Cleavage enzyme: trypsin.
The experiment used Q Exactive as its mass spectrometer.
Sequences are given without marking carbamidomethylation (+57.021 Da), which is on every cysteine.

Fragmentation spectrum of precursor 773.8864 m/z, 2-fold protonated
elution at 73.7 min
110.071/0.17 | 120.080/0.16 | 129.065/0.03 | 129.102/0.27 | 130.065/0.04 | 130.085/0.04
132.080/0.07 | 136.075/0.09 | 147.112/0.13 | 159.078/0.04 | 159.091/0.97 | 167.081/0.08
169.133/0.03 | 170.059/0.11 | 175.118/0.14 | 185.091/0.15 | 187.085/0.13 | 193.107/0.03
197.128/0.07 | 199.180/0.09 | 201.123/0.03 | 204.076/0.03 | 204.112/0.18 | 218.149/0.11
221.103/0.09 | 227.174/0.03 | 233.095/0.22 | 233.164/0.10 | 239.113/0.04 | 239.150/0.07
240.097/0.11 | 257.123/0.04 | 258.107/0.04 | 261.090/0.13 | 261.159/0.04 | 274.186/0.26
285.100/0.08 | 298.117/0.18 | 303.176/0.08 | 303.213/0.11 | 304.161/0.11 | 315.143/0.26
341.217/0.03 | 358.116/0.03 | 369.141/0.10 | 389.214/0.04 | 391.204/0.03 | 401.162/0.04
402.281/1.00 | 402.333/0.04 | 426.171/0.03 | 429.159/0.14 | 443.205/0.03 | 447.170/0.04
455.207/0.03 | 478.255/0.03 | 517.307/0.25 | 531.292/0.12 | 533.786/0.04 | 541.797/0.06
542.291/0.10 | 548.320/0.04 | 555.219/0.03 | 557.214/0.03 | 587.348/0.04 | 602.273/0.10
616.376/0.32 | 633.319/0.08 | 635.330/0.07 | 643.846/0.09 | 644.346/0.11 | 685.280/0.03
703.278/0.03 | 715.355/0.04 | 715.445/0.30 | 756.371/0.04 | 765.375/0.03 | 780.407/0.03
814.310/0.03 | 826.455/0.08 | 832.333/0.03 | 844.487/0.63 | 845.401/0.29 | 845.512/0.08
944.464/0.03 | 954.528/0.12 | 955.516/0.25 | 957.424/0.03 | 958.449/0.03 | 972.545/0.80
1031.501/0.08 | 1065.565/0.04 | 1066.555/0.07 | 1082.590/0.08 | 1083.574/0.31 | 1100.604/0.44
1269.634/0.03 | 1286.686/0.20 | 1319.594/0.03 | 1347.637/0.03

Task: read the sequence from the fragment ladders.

The precursor ion (m/z 773.8864, charge 2+) has a neutral mass of 1545.758 Da.

y ladder as read from the C-terminus, with water plus a proton (19.018) as the base:
y1 147.112: +128.094 = K
y2 303.213: +156.101 = R
y3 402.281: +99.068 = V
y4 517.307: +115.026 = D
y5 616.376: +99.069 = V
y6 715.445: +99.069 = V
y7 844.487: +129.042 = E
y8 972.545: +128.058 = Q
y9 1100.604: +128.059 = Q
y10 1286.686: +186.082 = W
Mass difference, last y ion to MH+: 260.08 = a gap that may be E + M (this step gives no order)

b series, read from the N-terminus, starting from a proton (1.007):
b2 261.090: +260.083 = a gap that may be E + M (this step gives no order)
b3 447.170: +186.080 = W
b5 703.278: +256.108 = a mass that would fit Q + Q
b6 832.333: +129.055 = E

Together the steps give {260.083}WQQEVVDVRK, with each open stretch written as its mass.

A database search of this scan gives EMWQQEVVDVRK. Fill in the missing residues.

EM weighs 260.083, for the gap of 260.083.
Its calculated mass is 1545.761 Da, and the precursor gives 1545.758.

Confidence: 0.99
Peak identities:
129.10  y1-18
130.09  y1-17
147.11  y1
159.09  immonium W
233.10  a2
240.10  int. QE-18
257.12  int. QQ
258.11  int. QE
261.09  b2
303.21  y2
315.14  int. WQ
402.28  y3
429.16  b3-18
443.21  int. WQQ
447.17  b3
517.31  y4
541.80  y9-18^2+
542.29  y9-17^2+
557.21  b4-18
616.38  y5
635.33  y10-17^2+
643.85  y10^2+
644.35  y10^2+ iso1
685.28  b5-18
703.28  b5
715.45  y6
765.38  precursor-17^2+
814.31  b6-18
832.33  b6
844.49  y7
954.53  y8-18
955.52  y8-17
972.55  y8
1082.59  y9-18
1083.57  y9-17
1100.60  y9
1286.69  y10